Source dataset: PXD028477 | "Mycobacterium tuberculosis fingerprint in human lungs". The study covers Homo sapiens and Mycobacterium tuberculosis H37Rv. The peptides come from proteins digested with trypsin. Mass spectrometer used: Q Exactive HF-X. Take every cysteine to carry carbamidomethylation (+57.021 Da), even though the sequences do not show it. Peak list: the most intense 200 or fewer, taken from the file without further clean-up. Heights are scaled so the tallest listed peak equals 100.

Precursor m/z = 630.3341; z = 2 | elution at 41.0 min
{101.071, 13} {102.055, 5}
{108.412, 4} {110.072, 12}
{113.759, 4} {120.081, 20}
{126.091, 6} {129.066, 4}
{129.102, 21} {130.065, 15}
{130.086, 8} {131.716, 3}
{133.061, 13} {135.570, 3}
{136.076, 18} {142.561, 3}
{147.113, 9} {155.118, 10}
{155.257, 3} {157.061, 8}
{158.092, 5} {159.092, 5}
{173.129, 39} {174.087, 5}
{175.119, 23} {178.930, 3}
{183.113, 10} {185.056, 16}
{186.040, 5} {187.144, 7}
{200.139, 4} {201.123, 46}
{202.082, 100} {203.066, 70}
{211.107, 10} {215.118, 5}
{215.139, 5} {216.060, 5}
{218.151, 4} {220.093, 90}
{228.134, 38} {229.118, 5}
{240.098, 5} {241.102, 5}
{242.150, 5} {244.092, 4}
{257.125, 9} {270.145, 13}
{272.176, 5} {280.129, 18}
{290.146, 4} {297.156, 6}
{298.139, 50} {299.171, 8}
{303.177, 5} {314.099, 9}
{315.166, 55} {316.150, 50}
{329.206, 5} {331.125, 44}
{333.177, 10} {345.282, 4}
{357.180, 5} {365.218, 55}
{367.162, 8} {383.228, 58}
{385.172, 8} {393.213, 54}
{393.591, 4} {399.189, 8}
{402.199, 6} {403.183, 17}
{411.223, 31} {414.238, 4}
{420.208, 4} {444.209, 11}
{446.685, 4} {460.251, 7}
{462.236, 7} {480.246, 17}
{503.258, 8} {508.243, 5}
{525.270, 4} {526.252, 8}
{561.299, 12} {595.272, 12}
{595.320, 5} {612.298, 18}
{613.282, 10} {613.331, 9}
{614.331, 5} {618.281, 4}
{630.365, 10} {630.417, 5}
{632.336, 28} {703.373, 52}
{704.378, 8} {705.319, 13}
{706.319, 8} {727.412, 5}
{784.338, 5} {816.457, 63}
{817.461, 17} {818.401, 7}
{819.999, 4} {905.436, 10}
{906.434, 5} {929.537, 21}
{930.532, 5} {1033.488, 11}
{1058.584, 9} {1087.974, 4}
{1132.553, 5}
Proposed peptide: SNEILAATGIDR, probability 0.99
Molecular formula: C52H90N16O20
Calculated monoisotopic mass: 1258.6517 Da
Share of listed intensity explained: 26%
Bonds covered: 9 of 11
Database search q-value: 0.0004
Precursor neutral mass: 1258.654 Da
Peak assignments:
* 102.055 = immonium E
* 158.092 = y1-NH3
* 174.087 = a2
* 175.119 = y1
* 185.056 = b2-NH3
* 202.082 = b2
* 290.146 = y2
* 314.099 = b3-NH3
* 331.125 = b3
* 444.209 = b4
* 460.251 = y4
* 561.299 = y5
* 632.336 = y6
* 703.373 = y7
* 704.378 = y7 iso1
* 816.457 = y8
* 817.461 = y8 iso1
* 929.537 = y9
* 930.532 = y9 iso1
* 1058.584 = y10